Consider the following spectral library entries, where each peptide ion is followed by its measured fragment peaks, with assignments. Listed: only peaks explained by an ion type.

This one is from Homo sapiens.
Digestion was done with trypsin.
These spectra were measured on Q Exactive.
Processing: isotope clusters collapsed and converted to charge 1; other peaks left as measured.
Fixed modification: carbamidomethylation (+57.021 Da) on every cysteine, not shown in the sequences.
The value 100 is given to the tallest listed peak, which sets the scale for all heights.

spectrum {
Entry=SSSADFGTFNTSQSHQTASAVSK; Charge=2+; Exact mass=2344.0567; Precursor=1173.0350
Ion m/z  INTENSITY  annotation
120.082  22  Imm-F
129.103  27  y(1)-H2O
147.114  27  y(1)
159.078  17  internal SA
175.073  20  b(2)
216.136  14  y(2)-H2O
225.100  21  internal SH
234.147  100  y(2)
244.095  50  b(3)-H2O
274.104  45  internal SAD
315.132  25  b(4)-H2O
333.216  36  y(3)
361.139  15  internal SSAD
404.252  26  y(4)
430.159  26  b(5)-H2O
448.170  53  b(5)
491.286  47  y(5)
562.322  25  y(6)
577.231  15  b(6)-H2O
663.370  50  y(7)
735.300  19  b(8)-H2O
791.431  37  y(8)
928.495  52  y(9)
998.468  14  y(19)-NH3 2+
1015.524  57  y(10)
1143.578  25  y(11)
1230.617  57  y(12)
1331.673  54  y(13)
1445.707  55  y(14)
1592.787  28  y(15)
1693.821  20  y(16)
1750.851  62  y(17)
}
Estimated confidence: near certain, 99%

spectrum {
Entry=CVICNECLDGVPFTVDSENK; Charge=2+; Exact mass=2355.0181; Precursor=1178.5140
Ion m/z  INTENSITY  annotation
120.082  4  Imm-F
129.103  7  y(1)-H2O
130.087  2  y(1)-NH3
133.044  6  a(1)
147.114  2  y(1)
201.125  3  internal TV
217.135  2  internal PF-CO
232.113  30  a(2)
244.094  3  internal NE
244.131  2  y(2)-NH3
245.131  3  internal PF
260.108  29  b(2)
261.157  11  y(2)
274.124  4  internal IC
275.083  5  internal CN
328.166  5  internal PFT-H2O
345.197  2  a(3)
346.178  4  internal PFT
372.189  2  y(3)-H2O
373.194  11  b(3)
386.118  2  internal CNE-H2O
388.167  2  internal ICN
404.126  12  internal CNE
445.248  2  internal VPFT
477.234  17  y(4)
533.222  2  b(4)
560.276  9  internal PFTVD
564.159  2  internal CNEC
592.261  18  y(5)
691.329  9  y(6)
759.293  6  b(6)-NH3
792.383  14  y(7)
939.447  2  y(8)
1018.485  6  y(9)-H2O
1019.479  9  y(9)-NH3
1036.502  100  y(9)
1135.566  4  y(10)
1192.597  13  y(11)
1307.619  8  y(12)
1420.699  5  y(13)
1580.734  2  y(14)
}
Estimated confidence: near certain, 99%

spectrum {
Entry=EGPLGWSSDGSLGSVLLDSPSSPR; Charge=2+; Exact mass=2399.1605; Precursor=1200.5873
Ion m/z  INTENSITY  annotation
159.092  9  Imm-W
175.121  10  y(1)
183.150  9  internal PL-CO
211.146  6  internal PL
266.114  15  b(3)-H2O
268.167  8  internal GPL
272.174  11  y(2)
284.127  8  b(3)
359.206  5  y(3)
379.201  11  b(4)-H2O
436.222  30  b(5)-H2O
454.236  6  b(5)
526.270  4  y(5)-NH3
543.294  22  y(5)
612.318  7  y(6)-H2O
622.302  11  b(6)-H2O
630.325  100  y(6)
640.309  6  b(6)
727.344  4  b(7)
745.349  23  y(7)
858.437  20  y(8)
971.524  33  y(9)
1070.589  11  y(10)
1157.629  11  y(11)
1214.652  49  y(12)
1327.732  21  y(13)
1414.753  13  y(14)
1471.781  40  y(15)
1586.834  12  y(16)
1673.847  37  y(17)
1742.857  6  y(18)-H2O
1760.880  64  y(18)
1946.958  9  y(19)
2003.995  16  y(20)
}
Estimated confidence: near certain, 99%